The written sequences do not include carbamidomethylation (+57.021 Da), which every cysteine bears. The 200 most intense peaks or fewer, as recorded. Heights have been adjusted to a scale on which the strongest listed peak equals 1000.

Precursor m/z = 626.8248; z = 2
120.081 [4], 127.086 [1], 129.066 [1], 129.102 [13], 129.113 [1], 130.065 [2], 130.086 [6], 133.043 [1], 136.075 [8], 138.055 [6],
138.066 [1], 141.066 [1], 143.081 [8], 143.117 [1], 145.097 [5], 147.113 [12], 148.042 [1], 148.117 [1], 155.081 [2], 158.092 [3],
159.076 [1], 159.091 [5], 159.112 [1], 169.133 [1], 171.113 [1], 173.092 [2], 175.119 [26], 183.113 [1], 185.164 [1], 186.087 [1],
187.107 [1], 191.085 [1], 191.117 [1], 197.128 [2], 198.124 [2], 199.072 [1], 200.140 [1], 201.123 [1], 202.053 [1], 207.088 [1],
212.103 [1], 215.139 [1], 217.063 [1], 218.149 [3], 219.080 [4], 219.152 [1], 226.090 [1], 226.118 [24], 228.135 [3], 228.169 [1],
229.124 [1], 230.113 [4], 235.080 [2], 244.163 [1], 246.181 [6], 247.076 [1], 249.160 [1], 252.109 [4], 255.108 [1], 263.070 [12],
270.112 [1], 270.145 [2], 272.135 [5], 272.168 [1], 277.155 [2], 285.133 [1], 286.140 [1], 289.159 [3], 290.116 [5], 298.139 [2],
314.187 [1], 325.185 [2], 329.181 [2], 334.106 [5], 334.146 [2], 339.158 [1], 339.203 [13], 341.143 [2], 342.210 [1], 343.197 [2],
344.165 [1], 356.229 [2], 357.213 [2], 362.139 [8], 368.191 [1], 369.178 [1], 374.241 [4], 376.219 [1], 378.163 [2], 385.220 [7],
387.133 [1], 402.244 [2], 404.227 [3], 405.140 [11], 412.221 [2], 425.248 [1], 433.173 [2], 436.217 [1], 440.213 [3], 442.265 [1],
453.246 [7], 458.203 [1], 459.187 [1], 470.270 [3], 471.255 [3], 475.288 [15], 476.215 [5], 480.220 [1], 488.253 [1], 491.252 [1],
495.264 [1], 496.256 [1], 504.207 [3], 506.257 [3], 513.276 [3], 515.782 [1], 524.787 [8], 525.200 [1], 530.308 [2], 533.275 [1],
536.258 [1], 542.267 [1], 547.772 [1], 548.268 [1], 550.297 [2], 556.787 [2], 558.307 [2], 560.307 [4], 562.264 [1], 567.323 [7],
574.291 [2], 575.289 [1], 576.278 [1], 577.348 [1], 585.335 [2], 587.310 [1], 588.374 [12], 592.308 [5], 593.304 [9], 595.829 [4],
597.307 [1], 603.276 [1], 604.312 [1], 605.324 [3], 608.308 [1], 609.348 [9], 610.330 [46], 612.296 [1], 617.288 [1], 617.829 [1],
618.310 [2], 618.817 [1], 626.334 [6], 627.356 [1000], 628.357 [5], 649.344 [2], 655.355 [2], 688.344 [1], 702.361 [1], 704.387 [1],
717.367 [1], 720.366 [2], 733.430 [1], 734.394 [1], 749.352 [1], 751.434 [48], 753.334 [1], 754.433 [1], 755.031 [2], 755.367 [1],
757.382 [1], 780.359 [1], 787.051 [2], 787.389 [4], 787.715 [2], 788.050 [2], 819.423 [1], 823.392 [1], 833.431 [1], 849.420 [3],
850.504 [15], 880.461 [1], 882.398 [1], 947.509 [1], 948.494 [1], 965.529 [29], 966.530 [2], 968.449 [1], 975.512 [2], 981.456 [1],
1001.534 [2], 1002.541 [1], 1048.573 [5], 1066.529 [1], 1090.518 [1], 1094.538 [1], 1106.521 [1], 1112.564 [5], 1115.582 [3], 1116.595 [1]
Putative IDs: {"HNGNLLAEWAK": 0.90}
Mods: none | Chemical formula: C56H85N17O16 | Error: -0.8 ppm | Precursor neutral mass: 1251.635 Da | Residues the ladder does not order: G3-L5
Assignments:
| m/z | ion |
|---|---|
| 129.102 | y1-H2O |
| 147.113 | y1 |
| 130.086 | y1-NH3 |
| 159.091 | imm W |
| 252.109 | b2 |
| 849.420 | b8 |
| 1115.582 | y10 |
| 218.149 | y2 |
| 404.227 | y3 |
| 1001.534 | y9 |
| 618.310 | parent-NH3^2 |
| 720.366 | b7 |
| 235.080 | b2-NH3 |
| 649.344 | b6 |
| 200.140 | y2-H2O |
| 702.361 | b7-H2O |
| 604.312 | y5 |
| 618.817 | parent-NH3^2 isotope |
| 533.275 | y4 |
| 201.123 | y2-NH3 |
| 1106.521 | b10 |
| 1002.541 | y9 isotope |
| 219.152 | y2 isotope |
| 148.117 | y1 isotope |
| 617.829 | parent-H2O^2 |
| 536.258 | b5 |
Likely also present: AAM(+15.99)DVYLTQVK, charge 2, m/z 627.82; its peaks: b2 143.081, y2 246.181, b3 290.116, y3 374.241, b4 405.140, y4 475.288, y5 588.374, y6 751.434, b7 780.359, y7 850.504, y8 965.529, y9 1112.564

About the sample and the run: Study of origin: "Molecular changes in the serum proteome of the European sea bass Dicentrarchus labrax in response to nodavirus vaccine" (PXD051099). Source organism: Dicentrarchus labrax. The sample: material: blood serum. The digesting enzyme was trypsin. MS/MS acquired on Orbitrap Exploris 480.